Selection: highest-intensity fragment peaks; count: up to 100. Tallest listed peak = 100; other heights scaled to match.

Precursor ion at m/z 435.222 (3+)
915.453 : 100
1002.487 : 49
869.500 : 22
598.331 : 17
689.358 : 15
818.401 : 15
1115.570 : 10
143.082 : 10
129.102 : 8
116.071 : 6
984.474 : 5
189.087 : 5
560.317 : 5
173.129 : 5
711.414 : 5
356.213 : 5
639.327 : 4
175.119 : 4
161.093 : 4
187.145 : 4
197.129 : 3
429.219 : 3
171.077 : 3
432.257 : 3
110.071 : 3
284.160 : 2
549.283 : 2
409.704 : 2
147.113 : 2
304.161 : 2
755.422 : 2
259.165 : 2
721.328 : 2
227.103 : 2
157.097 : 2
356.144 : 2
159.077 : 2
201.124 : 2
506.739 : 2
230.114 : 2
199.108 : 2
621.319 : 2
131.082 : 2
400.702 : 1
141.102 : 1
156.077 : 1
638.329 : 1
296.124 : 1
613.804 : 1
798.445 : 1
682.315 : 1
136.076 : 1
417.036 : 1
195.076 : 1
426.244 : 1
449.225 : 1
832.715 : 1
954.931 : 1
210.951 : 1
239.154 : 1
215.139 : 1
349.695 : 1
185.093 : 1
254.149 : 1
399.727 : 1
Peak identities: y(1) (175.119), y(2) (304.161), y(3) (432.257), y(4) (560.317), y(5) (689.358), y(6) (818.401), y(6) 2+ (409.704), y(7) (915.453), y(8) (1002.487), y(9) (1115.570), b(2) (189.087), y(6)-H2O 2+ (400.702), y(7)-H2O 2+ (449.225), y(8)-H2O (984.474), y(9)-H2O 2+ (549.283), b(2)-H2O (171.077), b(3)-H2O (284.160), a(2) (161.093), p-H2O 3+ (429.219), internal SP-CO (157.097), internal LS-CO (173.129), internal SP (185.093), internal TL-CO (187.145), internal TL-H2O (197.129), internal PE-CO (199.108), internal LS (201.124), internal TL (215.139), internal PE (227.103), internal PEE (356.144)
First choice: STLSPEEQKER (99%)
PTMs: none; Molecular formula: C53H90N16O22; Calculated monoisotopic mass: 1302.6416 Da; Cleavages seen: 9 of 10; Neutral mass: 1302.644 Da; Order not shown by the fragments: S1-T2

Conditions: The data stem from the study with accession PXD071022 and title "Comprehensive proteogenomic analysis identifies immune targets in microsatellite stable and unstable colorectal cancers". This sample is of Homo sapiens origin. Sample conditions: material: primary tumor tissue (colon); clinical group: colorectal adenocarcinoma; extract: HLA class I peptides (W6/32 immunoprecipitation). Digestion: none; peptides measured without protease treatment. Run on Orbitrap Ascend.